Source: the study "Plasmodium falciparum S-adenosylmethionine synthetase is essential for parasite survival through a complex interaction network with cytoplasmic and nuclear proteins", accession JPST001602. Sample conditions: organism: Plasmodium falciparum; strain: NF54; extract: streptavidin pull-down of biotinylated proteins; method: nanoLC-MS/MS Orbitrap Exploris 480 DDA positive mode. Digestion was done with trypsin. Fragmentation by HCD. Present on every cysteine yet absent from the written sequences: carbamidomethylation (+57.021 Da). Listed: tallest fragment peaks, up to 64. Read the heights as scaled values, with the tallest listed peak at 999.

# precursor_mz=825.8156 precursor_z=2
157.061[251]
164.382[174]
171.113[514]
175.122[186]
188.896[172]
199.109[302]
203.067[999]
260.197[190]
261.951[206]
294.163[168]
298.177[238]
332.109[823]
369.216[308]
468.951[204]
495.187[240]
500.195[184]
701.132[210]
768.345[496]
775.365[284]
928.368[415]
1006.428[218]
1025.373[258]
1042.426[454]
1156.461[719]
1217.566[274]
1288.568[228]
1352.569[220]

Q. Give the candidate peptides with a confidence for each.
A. SDEYNNCDDDYIK
Probability: 99%

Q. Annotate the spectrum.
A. 203.067 (b2) | 332.109 (b3) | 1156.461 (y9) | 768.345 (y6) | 1042.426 (y8) | 928.368 (y7) | 1025.373 (y8-NH3) | 260.197 (y2)

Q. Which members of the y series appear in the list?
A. y2, y6, y7, y8 and y9.

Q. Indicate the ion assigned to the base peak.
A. The peak at m/z 203.067 comes from b2, that is, the first 2 residues (SD), charge 1+.

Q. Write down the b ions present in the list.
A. b2 and b3.